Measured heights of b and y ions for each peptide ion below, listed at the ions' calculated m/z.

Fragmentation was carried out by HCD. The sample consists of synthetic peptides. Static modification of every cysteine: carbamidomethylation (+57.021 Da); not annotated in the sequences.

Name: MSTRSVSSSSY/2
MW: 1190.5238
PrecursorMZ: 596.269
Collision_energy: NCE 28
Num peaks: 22
182.081 100 y1
219.080 8 b2
269.113 94 y2
320.127 15 b3
331.668 1 b6(2+)
356.145 10 y3
375.184 5 b7(2+)
418.700 3 b8(2+)
443.177 5 y4
462.216 4 b9(2+)
476.229 6 b4
505.732 9 b10(2+)
530.209 7 y5
563.261 6 b5
662.329 43 b6
749.361 37 b7
836.393 51 b8
872.411 4 y8
923.425 95 b9
973.458 13 y9
1010.457 82 b10
1060.491 18 y10

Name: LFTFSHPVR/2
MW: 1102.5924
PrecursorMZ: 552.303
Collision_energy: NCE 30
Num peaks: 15
175.119 11 y1
254.653 2 y4(2+)
261.160 29 b2
298.169 6 y5(2+)
362.207 9 b3
371.240 32 y3
371.703 12 y6(2+)
422.227 38 y7(2+)
495.761 31 y8(2+)
508.299 21 y4
595.331 39 y5
733.367 2 b6
742.399 42 y6
843.447 100 y7
990.516 15 y8

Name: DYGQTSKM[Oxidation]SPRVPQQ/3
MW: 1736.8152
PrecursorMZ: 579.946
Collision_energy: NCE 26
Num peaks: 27
147.076 49 y1
275.135 1 y2
279.098 15 b2
336.119 3 b3
362.709 1 y6(2+)
372.188 7 y3
390.680 1 b7(2+)
464.178 3 b4
471.256 1 y4
507.713 2 b9(2+)
543.790 1 y9(2+)
565.225 2 b5
587.306 2 y10(2+)
634.290 5 b11(2+)
637.830 6 y11(2+)
652.257 1 b6
683.825 32 b12(2+)
701.859 3 y12(2+)
724.410 5 y6
730.370 40 y13(2+)
732.351 6 b13(2+)
780.352 2 b7
796.380 100 b14(2+)
811.442 2 y7
927.388 1 b8
958.477 1 y8
1014.420 1 b9

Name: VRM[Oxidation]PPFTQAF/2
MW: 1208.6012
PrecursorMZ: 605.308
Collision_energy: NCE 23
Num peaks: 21
166.086 10 y1
237.123 22 y2
256.177 4 b2
299.163 1 b5(2+)
365.182 6 y3
372.697 2 b6(2+)
403.212 9 b3
423.221 5 b7(2+)
466.230 5 y4
487.250 48 b8(2+)
500.265 5 b4
522.768 100 b9(2+)
555.774 1 y9(2+)
613.298 1 y5
710.351 1 y6
744.386 15 b6
807.404 6 y7
845.434 14 b7
954.439 3 y8
973.492 23 b8
1044.530 6 b9